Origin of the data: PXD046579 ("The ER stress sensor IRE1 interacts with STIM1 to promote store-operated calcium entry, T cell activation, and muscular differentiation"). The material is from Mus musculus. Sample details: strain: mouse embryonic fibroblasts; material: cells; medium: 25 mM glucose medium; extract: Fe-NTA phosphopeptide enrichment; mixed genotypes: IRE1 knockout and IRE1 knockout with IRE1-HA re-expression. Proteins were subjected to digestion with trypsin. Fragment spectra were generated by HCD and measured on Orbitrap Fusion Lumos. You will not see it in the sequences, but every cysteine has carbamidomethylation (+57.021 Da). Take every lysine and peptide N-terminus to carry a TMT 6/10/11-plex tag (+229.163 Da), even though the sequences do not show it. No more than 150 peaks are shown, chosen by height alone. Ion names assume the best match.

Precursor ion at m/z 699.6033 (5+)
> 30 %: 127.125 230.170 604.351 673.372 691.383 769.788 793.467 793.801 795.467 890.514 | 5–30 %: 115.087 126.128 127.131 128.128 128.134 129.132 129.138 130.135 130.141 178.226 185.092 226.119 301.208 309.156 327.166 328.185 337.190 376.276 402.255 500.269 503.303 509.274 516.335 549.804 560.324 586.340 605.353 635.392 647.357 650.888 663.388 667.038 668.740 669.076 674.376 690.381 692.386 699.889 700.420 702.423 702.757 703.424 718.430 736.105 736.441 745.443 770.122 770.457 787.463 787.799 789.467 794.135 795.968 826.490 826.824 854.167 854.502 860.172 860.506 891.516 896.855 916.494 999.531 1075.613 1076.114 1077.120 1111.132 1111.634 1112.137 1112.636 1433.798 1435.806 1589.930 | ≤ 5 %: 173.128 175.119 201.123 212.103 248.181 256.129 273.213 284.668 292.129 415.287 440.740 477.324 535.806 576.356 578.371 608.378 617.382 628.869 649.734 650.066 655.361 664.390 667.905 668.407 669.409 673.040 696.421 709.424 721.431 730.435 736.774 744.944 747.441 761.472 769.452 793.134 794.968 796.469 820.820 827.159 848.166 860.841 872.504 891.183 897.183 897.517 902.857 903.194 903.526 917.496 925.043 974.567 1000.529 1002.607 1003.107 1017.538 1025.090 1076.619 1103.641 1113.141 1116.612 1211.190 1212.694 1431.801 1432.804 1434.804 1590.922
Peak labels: 691.38 -> b5 | 793.47 -> y6 | 795.47 -> y12++ | 230.17 -> cleaved tag | 890.51 -> y7 | 769.79 -> y17+++ | 673.37 -> b5-H2O | 604.35 -> b4 | 127.13 -> reporter ion | 795.97 -> y12++ 13C | 128.13 -> reporter ion | 309.16 -> int(PQT-H2O) | 736.11 -> y16+++ | 770.12 -> y17+++ 13C | 130.14 -> reporter ion | 226.12 -> int(PQ) | 826.49 -> y19+++ | 860.17 -> y20+++ | 129.14 -> reporter ion | 826.82 -> y19+++ 13C | 127.13 -> reporter ion | 130.14 -> reporter ion | 860.51 -> y20+++ 13C | 736.44 -> y16+++ 13C | 129.13 -> reporter ion | 692.39 -> b5 13C | 702.42 -> y15+++ | 128.13 -> reporter ion | 126.13 -> reporter ion | 586.34 -> b4-H2O | 668.74 -> y14+++ | 702.76 -> y15+++ 13C | 663.39 -> a5 | 503.30 -> b3 | 891.52 -> y7 13C | 916.49 -> b7 | 999.53 -> b8-H2O | 669.08 -> y14+++ 13C | 327.17 -> int(PQT) | 402.26 -> b2 | 770.46 -> y17+++ 13C2 | 301.21 -> b1 | 674.38 -> b5-H2O 13C | 635.39 -> y4 | 718.43 -> y5-H2O | 376.28 -> y1 | 700.42 -> int(PSASK) | 185.09 -> int(SP) | 1589.93 -> y12 | 605.35 -> b4 13C | 516.34 -> int(TGK) | 1003.11 -> y14++ 13C | 827.16 -> y19+++ 13C2 | 1000.53 -> b8-H2O 13C | 173.13 -> int(TV-CO) | 796.47 -> y12++ 13C2 | 415.29 -> int(GK) | 860.84 -> y20+++ 13C2 | 917.50 -> b7 13C | 1017.54 -> b8 | 667.91 -> y9++ | 576.36 -> a4 | 903.19 -> y21+++ 13C | 669.41 -> y14+++ 13C2 | 736.77 -> y16+++ 13C2 | 477.32 -> y2 | 902.86 -> y21+++ | 1002.61 -> y14++ | 1590.92 -> y12 13C | 201.12 -> int(TV) | 617.38 -> y4-H2O | 578.37 -> y3 | 664.39 -> a5 13C | 650.07 -> y13+++ 13C | 649.73 -> y13+++ | 903.53 -> y21+++ 13C2 | 1116.61 -> b9 | 668.41 -> y9++ 13C | 872.50 -> y7-H2O | 256.13 -> int(PSA) | 273.21 -> a1
Putative peptide: ATTTSPQTVATTTGKPSASKPGTGTTK (high)
Modified residues: only the fixed ones | Monoisotopic mass: 3492.9811 Da | Mass error: -0.3 ppm | Backbone bonds with an ion: 22 of 26 | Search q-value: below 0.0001 | Protein match: Zinc finger protein 280C (Znf280c, Q6P3Y5) | Organism: Mus musculus | Neutral mass: 3492.980 Da | Order taken from the database: P16-A18, S19-K20, G22-T23